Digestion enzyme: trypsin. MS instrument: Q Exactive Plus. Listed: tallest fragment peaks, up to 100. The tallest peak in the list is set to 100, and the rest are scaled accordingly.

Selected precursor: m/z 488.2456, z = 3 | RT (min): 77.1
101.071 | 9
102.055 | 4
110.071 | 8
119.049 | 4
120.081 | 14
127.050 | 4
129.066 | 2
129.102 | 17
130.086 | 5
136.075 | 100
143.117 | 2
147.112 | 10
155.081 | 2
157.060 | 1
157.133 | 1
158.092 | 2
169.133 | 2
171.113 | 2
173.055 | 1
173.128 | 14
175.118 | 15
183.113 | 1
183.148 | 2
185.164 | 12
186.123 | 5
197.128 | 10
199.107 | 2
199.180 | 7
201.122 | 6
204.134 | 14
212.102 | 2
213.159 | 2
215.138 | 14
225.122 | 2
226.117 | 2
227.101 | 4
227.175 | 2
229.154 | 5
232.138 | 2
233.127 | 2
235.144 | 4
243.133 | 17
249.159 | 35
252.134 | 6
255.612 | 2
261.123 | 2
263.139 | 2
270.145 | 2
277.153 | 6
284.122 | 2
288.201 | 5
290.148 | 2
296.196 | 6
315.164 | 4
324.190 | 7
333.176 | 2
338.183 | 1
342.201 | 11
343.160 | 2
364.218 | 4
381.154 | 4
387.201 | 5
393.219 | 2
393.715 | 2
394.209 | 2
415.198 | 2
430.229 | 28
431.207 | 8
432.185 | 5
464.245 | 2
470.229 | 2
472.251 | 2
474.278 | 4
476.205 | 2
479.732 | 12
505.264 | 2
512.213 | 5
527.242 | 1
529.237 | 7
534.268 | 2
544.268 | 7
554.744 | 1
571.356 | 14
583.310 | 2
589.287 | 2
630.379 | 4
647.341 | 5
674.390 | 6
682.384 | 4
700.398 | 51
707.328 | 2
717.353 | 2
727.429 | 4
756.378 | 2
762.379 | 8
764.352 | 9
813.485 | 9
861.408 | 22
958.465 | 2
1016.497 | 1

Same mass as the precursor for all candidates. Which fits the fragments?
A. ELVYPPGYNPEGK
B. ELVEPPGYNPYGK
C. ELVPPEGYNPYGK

A fits best.

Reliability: 99%
Labelled peaks: 147.11 y1; 204.13 y2; 333.18 y3; 430.23 y4; 544.27 y5; 707.33 y6; 764.35 y7; 861.41 y8; 431.21 y8 2+; 958.47 y9; 479.73 y9 2+; 243.13 b2; 342.20 b3; 505.26 b4; 756.38 b7; 129.10 y1-H2O; 130.09 y1-NH3; 186.12 y2-H2O; 315.16 y3-H2O; 527.24 y5-NH3; 225.12 b2-H2O; 324.19 b3-H2O; 102.06 a1; 215.14 a2; 155.08 internal-PG; 185.16 internal-LV-CO; 199.11 internal-PE-CO; 212.10 internal-NP; 213.16 internal-LV; 227.10 internal-PE; 233.13 internal-YP-CO; 235.14 internal-VY-CO; 252.13 internal-PPG; 261.12 internal-YP; 263.14 internal-VY; 284.12 internal-PEG; 415.20 internal-YPPG; 432.19 internal-PGYN; 529.24 internal-PPGYN; 136.08 imm. Y